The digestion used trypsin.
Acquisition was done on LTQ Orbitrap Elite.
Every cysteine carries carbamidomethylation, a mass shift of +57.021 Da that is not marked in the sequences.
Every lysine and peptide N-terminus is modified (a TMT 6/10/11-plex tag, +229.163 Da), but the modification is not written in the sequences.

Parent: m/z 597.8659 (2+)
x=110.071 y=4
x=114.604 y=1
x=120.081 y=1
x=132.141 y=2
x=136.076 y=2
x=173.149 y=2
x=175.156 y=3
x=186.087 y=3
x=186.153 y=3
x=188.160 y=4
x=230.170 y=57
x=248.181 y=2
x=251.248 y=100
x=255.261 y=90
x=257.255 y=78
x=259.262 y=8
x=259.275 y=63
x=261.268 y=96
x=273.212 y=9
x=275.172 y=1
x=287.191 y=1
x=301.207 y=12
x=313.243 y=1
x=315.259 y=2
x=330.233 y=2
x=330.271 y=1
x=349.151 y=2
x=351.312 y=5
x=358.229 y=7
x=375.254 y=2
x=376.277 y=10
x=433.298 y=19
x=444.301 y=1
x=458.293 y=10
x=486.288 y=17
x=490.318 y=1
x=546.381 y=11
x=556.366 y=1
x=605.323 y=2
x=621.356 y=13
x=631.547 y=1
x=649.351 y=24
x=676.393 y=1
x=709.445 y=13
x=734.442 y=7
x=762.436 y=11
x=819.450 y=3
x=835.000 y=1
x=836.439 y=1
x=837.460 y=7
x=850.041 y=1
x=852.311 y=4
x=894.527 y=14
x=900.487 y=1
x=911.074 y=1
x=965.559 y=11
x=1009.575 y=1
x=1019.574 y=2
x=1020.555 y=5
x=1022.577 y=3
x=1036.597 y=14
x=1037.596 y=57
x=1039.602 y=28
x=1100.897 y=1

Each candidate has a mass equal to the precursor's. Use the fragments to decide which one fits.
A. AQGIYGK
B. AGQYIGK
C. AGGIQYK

B, that is, AGQYIGK. b and y ions with a match: 8 for A, 11 for B and 5 for C.

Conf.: almost certain
Matched peaks: imm Y = 136.076 | tag ion = 230.170 | a1 = 273.212 | b1 = 301.207 | a2 = 330.233 | b2 = 358.229 | y1 = 376.277 | y2 = 433.298 | a3 = 458.293 | b3 = 486.288 | y3 = 546.381 | a4 = 621.356 | b4 = 649.351 | y4 = 709.445 | a5 = 734.442 | b5 = 762.436 | b6 = 819.450 | y6 = 894.527